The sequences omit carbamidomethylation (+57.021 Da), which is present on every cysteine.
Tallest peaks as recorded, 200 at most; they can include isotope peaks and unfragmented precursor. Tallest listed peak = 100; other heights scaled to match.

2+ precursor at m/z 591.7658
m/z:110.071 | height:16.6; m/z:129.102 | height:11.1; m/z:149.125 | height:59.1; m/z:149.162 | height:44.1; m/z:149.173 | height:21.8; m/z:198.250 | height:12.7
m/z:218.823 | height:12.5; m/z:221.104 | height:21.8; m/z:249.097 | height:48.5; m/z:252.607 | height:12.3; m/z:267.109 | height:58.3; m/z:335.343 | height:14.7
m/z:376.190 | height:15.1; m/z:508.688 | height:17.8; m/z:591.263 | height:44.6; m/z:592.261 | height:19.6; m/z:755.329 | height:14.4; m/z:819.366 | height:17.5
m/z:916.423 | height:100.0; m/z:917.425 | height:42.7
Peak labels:
819.366 → y7
916.423 → y8 +P
267.109 → b2 +EH
129.102 → y1-H2O
249.097 → b2-H2O
110.071 → immonium H
917.425 → y8 isotope
Proposed peptides:
* EHPPSETEEK - 60%
* none of these - 40%

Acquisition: Origin (species): Homo sapiens. Recorded for this sample: material: retinal pigment epithelium, organelle-enriched fraction; clinical group: early AMD (Minnesota Grading System stage 2). The enzyme used for digestion was trypsin. The spectra were recorded on Orbitrap Fusion Lumos.